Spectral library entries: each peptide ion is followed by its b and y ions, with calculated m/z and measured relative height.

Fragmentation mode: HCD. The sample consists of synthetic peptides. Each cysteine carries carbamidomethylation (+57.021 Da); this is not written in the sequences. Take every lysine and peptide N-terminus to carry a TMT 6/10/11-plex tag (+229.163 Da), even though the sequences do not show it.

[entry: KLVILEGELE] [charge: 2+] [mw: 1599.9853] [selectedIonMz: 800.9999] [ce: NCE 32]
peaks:
• {148.060, 400} y1
• {261.145, 1200} y2
• {513.378, 2400} b5(2+)
• {576.251, 100} y5
• {577.899, 3601} b6(2+)
• {587.428, 400} b1
• {606.410, 2500} b7(2+)
• {670.931, 9999} b8(2+)
• {689.335, 100} y6
• {700.512, 300} b2
• {727.473, 2700} b9(2+)
• {799.581, 700} b3
• {912.665, 800} b4
• {1025.749, 400} b5
• {1154.791, 400} b6
• {1211.813, 200} b7
• {1340.855, 500} b8

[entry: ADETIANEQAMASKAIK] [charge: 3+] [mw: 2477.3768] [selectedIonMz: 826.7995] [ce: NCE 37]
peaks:
• {301.207, 3200} b1
• {376.276, 9999} y1
• {416.234, 9198} b2
• {459.331, 1400} y4(2+)
• {489.360, 3899} y2
• {502.847, 2600} y5(2+)
• {538.366, 3401} y6(2+)
• {545.277, 4899} b3
• {560.397, 4599} y3
• {603.886, 3000} y7(2+)
• {639.404, 2099} y8(2+)
• {646.325, 7699} b4
• {703.434, 2800} y9(2+)
• {759.409, 7201} b5
• {767.955, 1000} y10(2+)
• {824.976, 1899} y11(2+)
• {830.446, 6298} b6
• {860.495, 2800} y12(2+)
• {917.037, 1000} y13(2+)
• {917.655, 900} y4
• {944.489, 2800} b7
• {960.001, 1999} b14(2+)
• {967.561, 1300} y14(2+)
• {995.519, 2199} b15(2+)
• {1004.687, 2400} y5
• {1032.082, 1200} y15(2+)
• {1052.061, 1200} b16(2+)
• {1073.531, 2300} b8
• {1075.724, 2400} y6
• {1089.596, 800} y16(2+)
• {1201.590, 1300} b9
• {1206.764, 1600} y7
• {1272.627, 1100} b10
• {1277.802, 1300} y8

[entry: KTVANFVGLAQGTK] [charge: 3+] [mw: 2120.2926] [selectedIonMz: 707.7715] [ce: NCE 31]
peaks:
• {331.705, 392} y4(2+)
• {376.276, 2157} y1
• {394.276, 784} b3(2+)
• {429.794, 784} b4(2+)
• {477.323, 1177} y2
• {486.816, 4118} b5(2+)
• {534.345, 6274} y3
• {560.350, 8432} b6(2+)
• {609.884, 6274} b7(2+)
• {638.395, 9999} b8(2+)
• {662.403, 4314} y4
• {694.937, 5488} b9(2+)
• {730.456, 3921} b10(2+)
• {733.441, 4314} y5
• {794.485, 1372} b11(2+)
• {822.995, 196} b12(2+)
• {846.525, 588} y6
• {858.581, 196} b4
• {873.519, 392} b13(2+)
• {903.546, 3530} y7
• {972.624, 588} b5
• {1002.615, 588} y8
• {1119.693, 392} b6
• {1218.761, 392} b7

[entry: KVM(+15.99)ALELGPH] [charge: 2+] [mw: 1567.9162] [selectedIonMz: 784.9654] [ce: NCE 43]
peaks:
• {156.077, 9999} y1
• {253.130, 4499} y2
• {310.151, 3000} y3
• {423.235, 1200} y4
• {509.330, 400} b5(2+)
• {552.278, 200} y5
• {573.852, 800} b6(2+)
• {587.428, 4099} b1
• {686.497, 1500} b2
• {833.532, 200} b3
• {904.569, 200} b4
• {1017.653, 100} b5
• {1146.696, 200} b6

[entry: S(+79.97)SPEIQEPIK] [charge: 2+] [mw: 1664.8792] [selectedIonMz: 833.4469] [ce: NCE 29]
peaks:
• {376.276, 5297} y1
• {397.169, 3000} b1
• {484.201, 1400} b2
• {489.360, 200} y2
• {586.413, 9999} y3
• {710.296, 800} b4
• {715.455, 2300} y4
• {823.380, 1300} b5
• {843.514, 1999} y5
• {951.439, 1000} b6
• {956.598, 1300} y6
• {1080.481, 1500} b7
• {1085.640, 300} y7
• {1182.693, 3000} y8
• {1269.725, 1800} y9
• {1290.618, 600} b9

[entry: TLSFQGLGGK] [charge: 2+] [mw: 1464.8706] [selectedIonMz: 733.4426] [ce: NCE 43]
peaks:
• {331.218, 9999} b1
• {376.276, 2199} y1
• {433.297, 1800} y2
• {444.302, 5000} b2
• {490.319, 3899} y3
• {531.334, 6098} b3
• {603.403, 1100} y4
• {660.424, 3100} y5
• {678.402, 1700} b4
• {788.483, 700} y6
• {806.461, 1999} b5
• {863.482, 1700} b6
• {935.551, 500} y7
• {976.567, 200} b7
• {1022.583, 500} y8
• {1033.588, 200} b8
• {1135.667, 200} y9